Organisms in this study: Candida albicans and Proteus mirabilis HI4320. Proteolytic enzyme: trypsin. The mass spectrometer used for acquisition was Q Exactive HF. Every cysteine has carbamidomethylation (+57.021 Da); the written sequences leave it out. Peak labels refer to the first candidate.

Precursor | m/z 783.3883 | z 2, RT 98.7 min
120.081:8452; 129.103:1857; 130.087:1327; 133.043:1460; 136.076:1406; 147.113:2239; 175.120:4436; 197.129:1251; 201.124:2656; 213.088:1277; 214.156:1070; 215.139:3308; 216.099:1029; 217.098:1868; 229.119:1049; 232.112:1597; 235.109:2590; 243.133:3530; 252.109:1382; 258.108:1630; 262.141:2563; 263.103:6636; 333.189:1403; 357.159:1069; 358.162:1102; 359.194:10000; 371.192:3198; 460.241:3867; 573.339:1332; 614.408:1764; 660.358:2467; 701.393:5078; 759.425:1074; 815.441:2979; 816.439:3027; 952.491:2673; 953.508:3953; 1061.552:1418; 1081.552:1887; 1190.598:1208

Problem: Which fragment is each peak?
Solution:
* 120.081 = imm F
* 129.103 = y1-H2O
* 130.087 = y1-NH3
* 147.113 = y1
* 197.129 = internal-LT-H2O
* 201.124 = internal-SL
* 213.088 = internal-PD
* 215.139 = internal-LT
* 216.099 = internal-TN
* 229.119 = internal-DI
* 235.109 = a2
* 243.133 = internal-IE
* 262.141 = y2
* 263.103 = b2
* 358.162 = internal-DIE
* 359.194 = y3
* 460.241 = y4
* 660.358 = y6
* 759.425 = y7
* 1061.552 = y10
* 1190.598 = y11

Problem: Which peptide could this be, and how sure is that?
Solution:
1) FDIESTNVSLTPDK - 99%

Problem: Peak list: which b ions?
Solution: b2.

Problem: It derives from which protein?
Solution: Outer membrane protein assembly factor BamA (yaeT, B4F262, Proteus mirabilis), residues 238 to 251.

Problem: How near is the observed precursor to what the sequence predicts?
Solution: The calculated m/z equals 783.3883; accordingly, the error equals 0.0 ppm.